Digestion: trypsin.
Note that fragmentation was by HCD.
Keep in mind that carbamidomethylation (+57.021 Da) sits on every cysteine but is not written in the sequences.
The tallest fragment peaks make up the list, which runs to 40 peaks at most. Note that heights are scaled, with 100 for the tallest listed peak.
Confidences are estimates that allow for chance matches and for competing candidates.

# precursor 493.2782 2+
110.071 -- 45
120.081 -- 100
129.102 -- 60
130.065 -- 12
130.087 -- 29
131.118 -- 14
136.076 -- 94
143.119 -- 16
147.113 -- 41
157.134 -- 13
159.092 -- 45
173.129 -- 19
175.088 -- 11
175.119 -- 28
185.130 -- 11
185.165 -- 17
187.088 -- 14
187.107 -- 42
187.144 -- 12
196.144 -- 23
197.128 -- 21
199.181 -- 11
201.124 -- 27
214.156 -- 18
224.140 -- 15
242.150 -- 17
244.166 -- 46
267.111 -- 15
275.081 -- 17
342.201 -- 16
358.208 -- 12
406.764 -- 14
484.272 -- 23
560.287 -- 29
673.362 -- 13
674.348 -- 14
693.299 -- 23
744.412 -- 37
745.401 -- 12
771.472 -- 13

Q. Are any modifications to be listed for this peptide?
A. Yes (oxidation on W5).

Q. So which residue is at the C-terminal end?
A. Lysine, written K.

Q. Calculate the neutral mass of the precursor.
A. Result 984.542 Da; calc: (m/z − 1.00728) × 2.

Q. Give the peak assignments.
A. [(147.113, "y1 +K"), (244.166, "y2 +P"), (358.208, "y3 +N"), (560.287, "y4 +W[Oxidation]"), (673.362, "y5 +L"), (744.412, "y6 +A"), (242.150, "b2 +QL"), (129.102, "y1-18"), (130.087, "y1-17"), (224.140, "b2-18"), (214.156, "a2"), (484.272, "p-18^2+"), (159.092, "W immonium")]

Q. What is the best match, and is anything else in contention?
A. QLALW[Oxidation]NPK [good, 90%]

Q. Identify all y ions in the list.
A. y1, y2, y3, y4, y5 and y6.

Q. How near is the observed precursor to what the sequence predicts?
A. m/z (calc) = 493.2769; error = +2.6 ppm.